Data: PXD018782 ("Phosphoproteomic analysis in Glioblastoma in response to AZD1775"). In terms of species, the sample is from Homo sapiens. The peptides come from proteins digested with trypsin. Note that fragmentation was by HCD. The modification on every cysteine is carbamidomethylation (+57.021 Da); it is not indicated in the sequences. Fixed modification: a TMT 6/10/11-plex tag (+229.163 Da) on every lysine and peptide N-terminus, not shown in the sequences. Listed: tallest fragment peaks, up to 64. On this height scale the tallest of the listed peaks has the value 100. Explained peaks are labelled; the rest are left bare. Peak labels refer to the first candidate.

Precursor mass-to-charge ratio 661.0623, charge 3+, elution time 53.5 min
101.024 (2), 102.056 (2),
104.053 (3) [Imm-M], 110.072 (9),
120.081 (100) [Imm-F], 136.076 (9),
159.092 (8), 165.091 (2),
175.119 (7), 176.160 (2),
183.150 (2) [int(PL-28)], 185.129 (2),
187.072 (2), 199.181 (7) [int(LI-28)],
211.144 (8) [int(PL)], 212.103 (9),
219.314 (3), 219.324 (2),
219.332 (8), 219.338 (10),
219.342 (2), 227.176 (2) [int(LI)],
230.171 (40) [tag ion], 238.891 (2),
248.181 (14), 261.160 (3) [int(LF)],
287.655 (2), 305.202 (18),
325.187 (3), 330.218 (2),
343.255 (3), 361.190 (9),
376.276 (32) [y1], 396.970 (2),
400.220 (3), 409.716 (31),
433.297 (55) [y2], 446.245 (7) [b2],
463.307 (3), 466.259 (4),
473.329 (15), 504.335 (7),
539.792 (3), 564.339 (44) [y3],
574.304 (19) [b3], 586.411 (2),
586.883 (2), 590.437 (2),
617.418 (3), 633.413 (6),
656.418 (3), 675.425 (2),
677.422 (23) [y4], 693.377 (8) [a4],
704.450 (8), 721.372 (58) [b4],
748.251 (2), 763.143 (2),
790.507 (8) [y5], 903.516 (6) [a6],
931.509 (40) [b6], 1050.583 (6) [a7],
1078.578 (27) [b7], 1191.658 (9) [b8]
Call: TDQFPLFLIIMGK, confident
Calculated monoisotopic mass: 1980.1524 Da; Cleavages seen: 10 of 12; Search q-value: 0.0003; From protein: FAS-associated factor 1 (FAF1, Q9UNN5); Location: 445-457; Species: Homo sapiens; Measured neutral mass: 1980.165 Da